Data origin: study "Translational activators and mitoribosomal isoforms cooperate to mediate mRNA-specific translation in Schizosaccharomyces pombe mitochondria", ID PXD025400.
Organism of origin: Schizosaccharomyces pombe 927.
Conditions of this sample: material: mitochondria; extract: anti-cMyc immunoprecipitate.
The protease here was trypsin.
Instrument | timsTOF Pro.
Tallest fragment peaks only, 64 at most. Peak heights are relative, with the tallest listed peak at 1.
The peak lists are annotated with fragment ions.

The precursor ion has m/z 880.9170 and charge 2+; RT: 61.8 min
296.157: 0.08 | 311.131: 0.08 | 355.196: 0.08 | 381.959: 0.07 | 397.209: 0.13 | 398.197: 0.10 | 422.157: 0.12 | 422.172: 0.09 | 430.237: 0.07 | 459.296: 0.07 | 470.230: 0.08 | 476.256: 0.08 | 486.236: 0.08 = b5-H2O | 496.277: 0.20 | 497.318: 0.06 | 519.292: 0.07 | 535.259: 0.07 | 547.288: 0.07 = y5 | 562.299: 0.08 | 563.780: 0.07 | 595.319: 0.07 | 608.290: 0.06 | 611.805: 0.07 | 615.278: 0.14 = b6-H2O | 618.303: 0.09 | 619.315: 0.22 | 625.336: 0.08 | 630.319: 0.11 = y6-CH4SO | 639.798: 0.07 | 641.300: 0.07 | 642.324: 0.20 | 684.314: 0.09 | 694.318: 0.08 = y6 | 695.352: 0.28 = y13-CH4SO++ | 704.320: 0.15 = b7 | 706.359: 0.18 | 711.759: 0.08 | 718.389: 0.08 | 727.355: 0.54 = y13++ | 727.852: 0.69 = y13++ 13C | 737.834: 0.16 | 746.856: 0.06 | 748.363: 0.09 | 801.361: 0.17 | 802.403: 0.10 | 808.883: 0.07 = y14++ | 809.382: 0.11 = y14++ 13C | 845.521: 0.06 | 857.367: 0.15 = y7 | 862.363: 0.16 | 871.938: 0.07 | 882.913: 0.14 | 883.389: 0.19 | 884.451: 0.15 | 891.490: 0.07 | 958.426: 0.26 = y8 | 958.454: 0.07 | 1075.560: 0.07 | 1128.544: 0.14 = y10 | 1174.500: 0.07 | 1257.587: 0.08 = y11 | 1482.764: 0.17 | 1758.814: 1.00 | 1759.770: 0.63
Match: GSYPVEAVTYM[Oxidation]AETAR
Confidence: 0.99
Mods: oxidation on M11
Elemental formula: C76H117N19O27S
Precursor error: +6.1 ppm
Explained intensity: 32%
Cleavages seen: 9 of 15
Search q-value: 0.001
Source protein: Pyruvate kinase (pyk1, Q10208)
Residues: 345-360
Protein's organism: Schizosaccharomyces pombe
Measured neutral mass: 1759.819 Da
Order not shown by the fragments: G1-S2, P4-V5, A12-R16